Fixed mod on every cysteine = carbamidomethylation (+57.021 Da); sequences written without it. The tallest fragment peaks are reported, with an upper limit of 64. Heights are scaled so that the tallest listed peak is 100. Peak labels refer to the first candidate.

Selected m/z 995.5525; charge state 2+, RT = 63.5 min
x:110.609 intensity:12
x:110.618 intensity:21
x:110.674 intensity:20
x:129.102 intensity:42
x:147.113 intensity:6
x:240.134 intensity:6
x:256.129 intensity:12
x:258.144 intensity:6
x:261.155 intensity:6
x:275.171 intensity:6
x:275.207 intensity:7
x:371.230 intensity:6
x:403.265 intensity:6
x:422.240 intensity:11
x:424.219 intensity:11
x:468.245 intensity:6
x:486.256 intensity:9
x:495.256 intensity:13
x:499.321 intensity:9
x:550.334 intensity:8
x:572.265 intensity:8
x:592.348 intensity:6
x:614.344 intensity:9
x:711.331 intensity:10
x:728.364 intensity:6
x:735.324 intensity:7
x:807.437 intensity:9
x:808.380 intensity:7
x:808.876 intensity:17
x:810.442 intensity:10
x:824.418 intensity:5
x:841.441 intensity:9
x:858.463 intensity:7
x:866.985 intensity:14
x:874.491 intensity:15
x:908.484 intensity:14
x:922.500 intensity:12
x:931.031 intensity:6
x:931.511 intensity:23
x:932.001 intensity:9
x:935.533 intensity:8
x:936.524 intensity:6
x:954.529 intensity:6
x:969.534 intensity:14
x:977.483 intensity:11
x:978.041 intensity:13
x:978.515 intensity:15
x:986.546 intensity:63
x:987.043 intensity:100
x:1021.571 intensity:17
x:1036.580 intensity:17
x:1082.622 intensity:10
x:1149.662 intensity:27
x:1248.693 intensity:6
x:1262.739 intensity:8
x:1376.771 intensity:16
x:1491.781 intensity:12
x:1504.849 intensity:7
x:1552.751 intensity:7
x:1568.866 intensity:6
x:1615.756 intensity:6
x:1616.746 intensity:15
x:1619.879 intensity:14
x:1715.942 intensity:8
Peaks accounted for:
987.043 p-17^2
986.546 p-18^2
129.102 y1-18
1149.662 y10
1036.580 y9
874.491 y15^2
1619.879 y14
922.500 b16^2
810.442 y14^2
711.331 b6-17
841.441 b7
486.256 b4
550.334 y4
1262.739 y11
935.533 y8
275.207 y2
858.463 b15^2
1504.849 y13
147.113 y1
468.245 b4-18
936.524 b8-18
954.529 b8
403.265 y3
728.364 b6
371.230 b3
931.031 y16^2
824.418 b7-17
Proposed peptide: ELKDQNILTNTGLFQKK
Match probability: 0.60
Other contenders: KELKDQNILTNTGLFQK (0.25)

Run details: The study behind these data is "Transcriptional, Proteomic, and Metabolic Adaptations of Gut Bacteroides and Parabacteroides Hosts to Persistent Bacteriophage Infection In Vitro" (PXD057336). Digest: trypsin. For these measurements the instrument was Orbitrap Exploris 480 and fragmentation was done by HCD.